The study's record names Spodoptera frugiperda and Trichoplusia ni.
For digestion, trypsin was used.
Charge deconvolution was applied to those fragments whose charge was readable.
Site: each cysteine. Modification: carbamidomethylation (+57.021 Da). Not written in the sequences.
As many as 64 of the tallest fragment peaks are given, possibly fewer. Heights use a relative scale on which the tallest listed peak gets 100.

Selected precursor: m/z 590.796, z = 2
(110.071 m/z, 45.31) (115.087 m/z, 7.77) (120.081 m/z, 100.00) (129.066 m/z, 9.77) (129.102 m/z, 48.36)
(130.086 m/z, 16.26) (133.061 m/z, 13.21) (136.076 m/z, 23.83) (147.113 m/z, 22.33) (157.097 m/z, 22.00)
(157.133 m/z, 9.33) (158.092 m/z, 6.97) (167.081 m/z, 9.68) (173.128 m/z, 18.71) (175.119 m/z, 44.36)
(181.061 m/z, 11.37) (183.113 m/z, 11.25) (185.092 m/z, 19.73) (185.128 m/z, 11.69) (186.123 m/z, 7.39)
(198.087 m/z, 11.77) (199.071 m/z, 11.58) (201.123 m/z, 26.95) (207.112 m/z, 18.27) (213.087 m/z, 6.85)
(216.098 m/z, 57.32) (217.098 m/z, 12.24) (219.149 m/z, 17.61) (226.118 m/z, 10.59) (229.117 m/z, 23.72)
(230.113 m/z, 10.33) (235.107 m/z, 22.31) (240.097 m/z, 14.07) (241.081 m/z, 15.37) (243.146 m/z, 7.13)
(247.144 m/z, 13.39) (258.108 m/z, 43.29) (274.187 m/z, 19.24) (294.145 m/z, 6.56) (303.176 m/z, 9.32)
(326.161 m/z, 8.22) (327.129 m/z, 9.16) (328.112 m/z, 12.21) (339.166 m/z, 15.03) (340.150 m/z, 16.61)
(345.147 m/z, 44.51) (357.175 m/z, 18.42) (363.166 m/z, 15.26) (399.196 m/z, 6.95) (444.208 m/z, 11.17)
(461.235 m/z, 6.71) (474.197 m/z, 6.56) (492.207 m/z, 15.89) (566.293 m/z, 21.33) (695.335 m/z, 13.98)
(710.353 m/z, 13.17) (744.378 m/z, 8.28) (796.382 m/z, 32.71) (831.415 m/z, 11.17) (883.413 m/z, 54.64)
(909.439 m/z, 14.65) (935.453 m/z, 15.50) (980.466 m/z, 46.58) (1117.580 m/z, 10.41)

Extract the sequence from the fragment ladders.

For precursor m/z 590.796 and charge 2+: neutral mass 1179.577 Da.

y series | from C-terminus | start H2O + H+ (19.018):
y1 175.119: +156.101 = R
y2 274.187: +99.068 = V
y4 566.293: +292.106 = a gap that fits E + Y (order open)
y5 695.335: +129.042 = E
y6 796.382: +101.047 = T
y7 883.413: +87.031 = S
y8 980.466: +97.053 = P
MH+ exceeds the last y ion by 200.12, corresponding to a gap that fits L/I + S, or T + V (order open)

These singly charged ions give only part of the sequence: (200.12 Da)PSTE(292.106 Da)VR.

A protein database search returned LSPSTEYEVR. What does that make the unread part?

200.12 Da is LS, whose residues add up to 200.116.
292.106 Da is YE, whose residues add up to 292.106.
Whole peptide: calculated 1179.577 Da, measured 1179.577.

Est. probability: 99%
Identified fragments: 883.41 y7 | 980.47 y8 | 175.12 y1 | 796.38 y6 | 201.12 b2 | 136.08 Imm-Y | 566.29 y4 | 274.19 y2 | 173.13 a2 | 339.17 y5-H2O²⁺ | 695.34 y5 | 183.11 b2-H2O | 158.09 y1-NH3